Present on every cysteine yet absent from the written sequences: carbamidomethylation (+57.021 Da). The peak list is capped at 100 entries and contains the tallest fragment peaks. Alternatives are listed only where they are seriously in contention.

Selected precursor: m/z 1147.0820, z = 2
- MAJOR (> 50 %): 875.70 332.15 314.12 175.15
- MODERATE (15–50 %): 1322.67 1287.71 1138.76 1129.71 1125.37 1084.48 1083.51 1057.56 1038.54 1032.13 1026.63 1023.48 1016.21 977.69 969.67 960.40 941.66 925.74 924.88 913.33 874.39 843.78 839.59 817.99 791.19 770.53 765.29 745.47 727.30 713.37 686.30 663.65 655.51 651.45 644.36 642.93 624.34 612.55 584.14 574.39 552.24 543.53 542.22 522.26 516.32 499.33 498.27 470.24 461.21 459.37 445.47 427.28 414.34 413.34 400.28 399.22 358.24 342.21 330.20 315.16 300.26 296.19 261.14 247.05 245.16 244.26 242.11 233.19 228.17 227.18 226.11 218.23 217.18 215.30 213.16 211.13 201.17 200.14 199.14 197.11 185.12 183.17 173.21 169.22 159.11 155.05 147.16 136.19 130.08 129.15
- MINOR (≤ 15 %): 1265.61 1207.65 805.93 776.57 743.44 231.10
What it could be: {"MLSIVPLM[Oxidation]AGGGLYETGAGGSAPK": "98%"}
Chemical formula: C100H165N25O32S2
Calculated monoisotopic mass: 2292.1494 Da
Cleavages seen: 12 of 23
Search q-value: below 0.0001
From protein: Isocitrate dehydrogenase [NADP] (MSMEG_1654, A0QSZ3)
Protein positions: 568-591
Species: Mycolicibacterium smegmatis
Observed mass: 2292.149 Da
Explained peaks:
- 147.16: y1
- 244.26: y2
- 459.37: y5
- 516.32: y6
- 644.36: y8
- 745.47: y9
- 874.39: y10
- 1207.65: y13
- 770.53: y17++
- 875.70: y19++
- 332.15: b3
- 445.47: b4
- 129.15: y1-H2O
- 226.11: y2-H2O
- 498.27: y6-H2O
- 314.12: b3-H2O
- 427.28: b4-H2O
- 217.18: a2
- 136.19: imm(Y)

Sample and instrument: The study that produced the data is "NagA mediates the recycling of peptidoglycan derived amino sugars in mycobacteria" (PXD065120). Sample origin: Mycolicibacterium smegmatis. Sample details: material: whole cells; medium: Middlebrook 7H9; time: mid-exponential phase (OD600 0.8); genotype: wild type. Peptides were produced with trypsin as the protease. Recorded on Orbitrap Fusion. Fragment tolerance: 0.5 m/z.